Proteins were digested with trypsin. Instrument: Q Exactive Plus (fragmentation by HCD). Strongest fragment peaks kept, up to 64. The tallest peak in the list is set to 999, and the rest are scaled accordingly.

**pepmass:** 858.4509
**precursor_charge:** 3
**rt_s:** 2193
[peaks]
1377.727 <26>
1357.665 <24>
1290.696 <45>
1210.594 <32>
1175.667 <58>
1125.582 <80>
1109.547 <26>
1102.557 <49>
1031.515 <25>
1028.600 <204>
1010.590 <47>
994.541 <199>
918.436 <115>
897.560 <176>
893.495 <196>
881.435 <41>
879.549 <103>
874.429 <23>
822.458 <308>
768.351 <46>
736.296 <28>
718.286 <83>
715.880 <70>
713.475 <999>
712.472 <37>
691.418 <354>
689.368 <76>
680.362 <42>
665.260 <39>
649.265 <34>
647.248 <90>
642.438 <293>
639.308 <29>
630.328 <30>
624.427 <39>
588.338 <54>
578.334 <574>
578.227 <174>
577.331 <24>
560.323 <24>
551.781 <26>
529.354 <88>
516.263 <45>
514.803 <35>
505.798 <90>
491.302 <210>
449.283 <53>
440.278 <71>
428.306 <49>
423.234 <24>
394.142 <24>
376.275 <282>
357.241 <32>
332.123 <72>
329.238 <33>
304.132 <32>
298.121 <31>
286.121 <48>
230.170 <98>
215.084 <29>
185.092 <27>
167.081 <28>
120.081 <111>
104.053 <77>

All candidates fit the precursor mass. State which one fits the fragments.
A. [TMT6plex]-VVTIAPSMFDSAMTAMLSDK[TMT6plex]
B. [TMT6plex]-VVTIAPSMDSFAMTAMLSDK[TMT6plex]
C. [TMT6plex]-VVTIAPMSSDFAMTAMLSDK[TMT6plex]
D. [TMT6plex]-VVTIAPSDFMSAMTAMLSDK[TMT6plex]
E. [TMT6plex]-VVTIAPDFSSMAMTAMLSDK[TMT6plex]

A ([TMT6plex]-VVTIAPSMFDSAMTAMLSDK[TMT6plex]). Looking at matched b and y ions, we get 18 for A, 16 for B, 15 for C, 16 for D and 14 for E.

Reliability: 99%
Labelled peaks: y1 376.275, y2 491.302, y3 578.334, y4 691.418, y5 822.458, y6 893.495, y7 994.541, y8 1125.582, b1 329.238, b2 428.306, b3 529.354, b4 642.438, b5 713.475, b7 897.560, b8 1028.600, b9 1175.667, b10 1290.696, b11 1377.727, y3-18 560.323, b4-18 624.427, b7-18 879.549, b8-18 1010.590, int PS-18 167.081, int PS 185.092, int AMT-18 286.121, int AMT 304.132, int MFD 394.142, int PSMFD 578.227, int PSMFDS 665.260, Imm-M 104.053, Imm-F 120.081, cleaved tag 230.170